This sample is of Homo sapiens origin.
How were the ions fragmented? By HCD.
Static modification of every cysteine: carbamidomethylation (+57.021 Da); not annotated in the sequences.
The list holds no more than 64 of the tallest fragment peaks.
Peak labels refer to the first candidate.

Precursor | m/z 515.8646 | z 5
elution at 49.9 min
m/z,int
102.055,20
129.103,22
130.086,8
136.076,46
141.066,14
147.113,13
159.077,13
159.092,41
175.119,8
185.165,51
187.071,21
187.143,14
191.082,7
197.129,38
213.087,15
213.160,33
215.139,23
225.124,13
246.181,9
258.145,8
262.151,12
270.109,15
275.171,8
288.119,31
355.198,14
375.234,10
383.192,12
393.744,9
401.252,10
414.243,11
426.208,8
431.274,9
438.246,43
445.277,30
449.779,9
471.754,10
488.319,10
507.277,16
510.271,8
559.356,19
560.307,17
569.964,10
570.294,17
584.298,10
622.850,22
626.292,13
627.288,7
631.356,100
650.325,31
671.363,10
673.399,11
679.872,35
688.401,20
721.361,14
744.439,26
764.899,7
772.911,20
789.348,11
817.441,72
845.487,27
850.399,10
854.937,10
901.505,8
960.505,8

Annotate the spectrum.
y(1) +R 175.119
y(3) +QK 431.274
y(5) +LE 673.399
y(6)^2+ +L 393.744
y(7) +D 901.505
y(10)^2+ +SQK 622.850
y(11)^2+ +N 679.872
y(12)^2+ +W 772.911
y(13)^3+ +Y 569.964
y(3)-NH3 414.243
y(11)-NH3^2+ 671.363
b(2)-H2O 225.124
b(4)-H2O 438.246
b(6)-H2O 650.325
b(7)-H2O 721.361
b(8)-H2O 850.399
a(1) 102.055
a(2) 215.139
internal-GRPD 426.208
Y immonium 136.076
W immonium 159.092
y(13)^3+ M+1 570.294

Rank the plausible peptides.
ELGRPDAEYWNSQKDLLEQKR
Confidence in the match: 0.99

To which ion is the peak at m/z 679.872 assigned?
m/z 679.872, ion y(11)^2+, the last 11 residues (NSQKDLLEQKR), charge 2+.

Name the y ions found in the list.
y1, y3, y5, y6, y7, y10, y11, y12 and y13.